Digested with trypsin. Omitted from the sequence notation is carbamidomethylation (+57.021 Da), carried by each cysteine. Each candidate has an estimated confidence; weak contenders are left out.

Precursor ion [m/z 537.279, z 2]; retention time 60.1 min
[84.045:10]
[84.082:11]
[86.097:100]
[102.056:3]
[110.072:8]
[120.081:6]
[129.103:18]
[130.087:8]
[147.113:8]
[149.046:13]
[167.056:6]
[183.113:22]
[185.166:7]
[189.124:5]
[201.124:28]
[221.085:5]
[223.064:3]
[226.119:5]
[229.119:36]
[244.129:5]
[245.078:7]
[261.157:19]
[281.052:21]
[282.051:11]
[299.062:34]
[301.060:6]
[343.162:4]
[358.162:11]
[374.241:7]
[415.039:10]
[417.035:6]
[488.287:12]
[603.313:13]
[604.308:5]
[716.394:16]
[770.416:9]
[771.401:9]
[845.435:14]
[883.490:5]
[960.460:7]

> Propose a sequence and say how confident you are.
LDELDNLNK
Confidence in the match: almost certain

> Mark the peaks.
84.045 immonium E-H2O, 84.082 immonium K-NH3, 86.097 immonium L/I, 102.056 immonium E, 129.103 y1-H2O, 130.087 y1-NH3, 147.113 y1, 201.124 a2, 229.119 b2, 244.129 y2-NH3, 245.078 int(DE), 261.157 y2, 343.162 int(LDN), 358.162 b3, 374.241 y3, 488.287 y4, 603.313 y5, 716.394 y6, 845.435 y7, 960.460 y8